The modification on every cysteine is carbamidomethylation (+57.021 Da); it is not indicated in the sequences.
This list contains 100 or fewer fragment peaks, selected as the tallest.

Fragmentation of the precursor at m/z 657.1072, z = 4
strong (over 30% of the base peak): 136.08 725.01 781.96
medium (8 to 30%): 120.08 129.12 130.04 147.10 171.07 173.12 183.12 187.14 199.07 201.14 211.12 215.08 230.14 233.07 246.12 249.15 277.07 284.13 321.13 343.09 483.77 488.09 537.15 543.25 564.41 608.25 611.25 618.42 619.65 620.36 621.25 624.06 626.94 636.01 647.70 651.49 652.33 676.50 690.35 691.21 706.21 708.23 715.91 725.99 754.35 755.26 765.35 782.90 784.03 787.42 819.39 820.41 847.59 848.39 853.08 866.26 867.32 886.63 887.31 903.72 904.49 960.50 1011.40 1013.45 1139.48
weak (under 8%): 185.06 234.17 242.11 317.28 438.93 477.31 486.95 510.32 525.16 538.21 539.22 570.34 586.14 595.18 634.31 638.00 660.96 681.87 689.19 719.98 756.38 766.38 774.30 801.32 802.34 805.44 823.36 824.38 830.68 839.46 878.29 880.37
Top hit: YLEATQLIMNPIVESVRPLHSSK - firm
Mods: none; Elemental formula: C117H193N31O35S; Share of listed intensity explained: 33%; Cleavages seen: 12 of 22; Protein match: THO complex subunit 2 (tho2, E2QCS8); Position in protein: 914-936; Protein's organism: Drosophila melanogaster; Measured neutral mass: 2624.400 Da
Assignments: 147.10 -> y1 | 321.13 -> y3 | 824.38 -> y7 | 1139.48 -> y10 | 570.34 -> y10++ | 676.50 -> y12++ | 725.01 -> y13++ | 781.96 -> y14++ | 847.59 -> y15++ | 960.50 -> y17++ | 784.03 -> y21+++ | 277.07 -> b2 | 477.31 -> b4 | 706.21 -> b6 | 819.39 -> b7 | 638.00 -> b11++ | 129.12 -> y1-H2O | 689.19 -> b6-NH3 | 801.32 -> b7-H2O | 802.34 -> b7-NH3 | 249.15 -> a2 | 904.49 -> y16++ or a8 | 136.08 -> imm Y

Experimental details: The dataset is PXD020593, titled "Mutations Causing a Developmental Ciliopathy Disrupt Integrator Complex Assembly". Species in the dataset: Drosophila melanogaster and Homo sapiens. Sample conditions: strain: S2. The digestion used trypsin. Recorded on Orbitrap Fusion. Expect fragment mass errors of up to 0.5 m/z.